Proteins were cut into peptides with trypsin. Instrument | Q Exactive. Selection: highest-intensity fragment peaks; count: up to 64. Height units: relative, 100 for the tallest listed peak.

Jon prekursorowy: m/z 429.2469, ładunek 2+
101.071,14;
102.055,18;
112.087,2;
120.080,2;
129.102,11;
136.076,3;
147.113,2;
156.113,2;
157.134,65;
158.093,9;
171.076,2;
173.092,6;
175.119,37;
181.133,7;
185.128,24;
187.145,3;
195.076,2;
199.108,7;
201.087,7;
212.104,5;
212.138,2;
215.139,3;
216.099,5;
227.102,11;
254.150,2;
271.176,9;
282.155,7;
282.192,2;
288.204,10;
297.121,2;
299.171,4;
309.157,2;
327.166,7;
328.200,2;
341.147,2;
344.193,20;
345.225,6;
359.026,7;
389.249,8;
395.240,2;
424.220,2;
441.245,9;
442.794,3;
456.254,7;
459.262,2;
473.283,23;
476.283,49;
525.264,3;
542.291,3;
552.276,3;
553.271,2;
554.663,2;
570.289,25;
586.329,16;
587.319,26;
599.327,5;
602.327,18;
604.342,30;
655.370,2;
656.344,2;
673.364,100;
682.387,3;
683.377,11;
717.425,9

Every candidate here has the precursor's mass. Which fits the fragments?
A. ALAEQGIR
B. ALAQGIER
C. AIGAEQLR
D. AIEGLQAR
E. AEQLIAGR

ALAEQGIR, labeled A.

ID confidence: 99%
Ion assignments:
mz,ion
101.07,Imm-Q
102.06,Imm-E
112.09,Imm-R-NH3
157.13,a2
158.09,y1-NH3
173.09,internal AE-CO
175.12,y1
185.13,b2
201.09,internal AE
271.18,y2-NH3
288.20,y2
299.17,internal QGI
328.20,y3-NH3
345.23,y3
456.25,y4-NH3
473.28,y4
542.29,a6
552.28,b6-H2O
570.29,b6
602.33,y5
656.34,y6-NH3
673.36,y6
683.38,b7